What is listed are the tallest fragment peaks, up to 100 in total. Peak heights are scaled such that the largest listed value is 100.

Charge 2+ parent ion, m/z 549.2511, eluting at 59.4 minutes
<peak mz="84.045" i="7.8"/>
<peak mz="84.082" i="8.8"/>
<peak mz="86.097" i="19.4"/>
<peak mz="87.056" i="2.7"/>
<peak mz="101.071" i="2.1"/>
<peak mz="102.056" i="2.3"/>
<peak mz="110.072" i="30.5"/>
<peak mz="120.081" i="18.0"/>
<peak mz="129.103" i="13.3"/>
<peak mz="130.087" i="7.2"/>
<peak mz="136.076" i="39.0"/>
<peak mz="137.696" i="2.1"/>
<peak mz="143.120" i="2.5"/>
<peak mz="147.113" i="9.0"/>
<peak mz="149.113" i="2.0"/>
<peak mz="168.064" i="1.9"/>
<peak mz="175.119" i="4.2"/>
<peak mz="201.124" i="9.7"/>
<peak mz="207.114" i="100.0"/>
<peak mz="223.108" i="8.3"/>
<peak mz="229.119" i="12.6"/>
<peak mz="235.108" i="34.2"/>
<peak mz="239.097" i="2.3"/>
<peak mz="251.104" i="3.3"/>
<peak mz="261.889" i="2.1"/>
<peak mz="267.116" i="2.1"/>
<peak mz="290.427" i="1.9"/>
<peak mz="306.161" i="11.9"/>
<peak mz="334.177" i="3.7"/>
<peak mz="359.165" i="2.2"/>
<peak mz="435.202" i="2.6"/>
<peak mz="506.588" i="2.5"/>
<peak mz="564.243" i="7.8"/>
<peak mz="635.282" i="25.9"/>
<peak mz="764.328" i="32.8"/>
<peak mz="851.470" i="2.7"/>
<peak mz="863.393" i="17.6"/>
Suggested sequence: SFVEAEEMR (confident)
Mods: none; Formula: C46H72N12O17S; Error: +1.6 ppm; Explained intensity: 63%; Bond coverage: 7 of 8; Protein's organism: Helicobacter pylori; Observed mass: 1096.488 Da; Order taken from the database: S1-F2
Assigned peaks: a2 = 207.114 | b2 = 235.108 | y6 = 764.328 | y5 = 635.282 | immonium F = 120.081 | y7 = 863.393 | int VE = 229.119 | y2 = 306.161 | int VE-CO = 201.124 | immonium E-H2O = 84.045 | y4 = 564.243 | y1 = 175.119 | b3 = 334.177 | y3 = 435.202 | immonium E = 102.056

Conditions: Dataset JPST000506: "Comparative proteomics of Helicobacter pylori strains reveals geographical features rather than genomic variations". The enzyme used for digestion was trypsin.